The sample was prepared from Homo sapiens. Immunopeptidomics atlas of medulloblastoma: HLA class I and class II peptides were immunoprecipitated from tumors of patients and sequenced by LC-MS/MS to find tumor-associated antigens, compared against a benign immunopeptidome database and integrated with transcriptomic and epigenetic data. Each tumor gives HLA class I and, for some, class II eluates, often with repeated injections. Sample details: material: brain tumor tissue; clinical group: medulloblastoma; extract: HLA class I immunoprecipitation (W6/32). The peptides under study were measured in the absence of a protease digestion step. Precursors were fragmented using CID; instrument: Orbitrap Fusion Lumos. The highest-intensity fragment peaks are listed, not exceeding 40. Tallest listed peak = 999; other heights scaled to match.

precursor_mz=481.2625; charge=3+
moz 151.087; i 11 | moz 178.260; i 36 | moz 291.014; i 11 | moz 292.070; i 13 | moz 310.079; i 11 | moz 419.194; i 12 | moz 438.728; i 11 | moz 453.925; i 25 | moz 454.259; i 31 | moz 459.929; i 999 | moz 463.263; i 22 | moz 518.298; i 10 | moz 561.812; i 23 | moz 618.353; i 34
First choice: [+42.0106]-M[+15.9949]LSFFRRTLGR, probability 50%; alternatively GYVVLFSSAFPLAA, probability 20%
Precursor neutral mass: 1440.766 Da
What each peak is, taking the likeliest candidate: 518.298 [y8-NH3²⁺]; 561.812 [y9-NH3²⁺]; 618.353 [y10-NH3²⁺]; 459.929 [parent-CH4SO³⁺]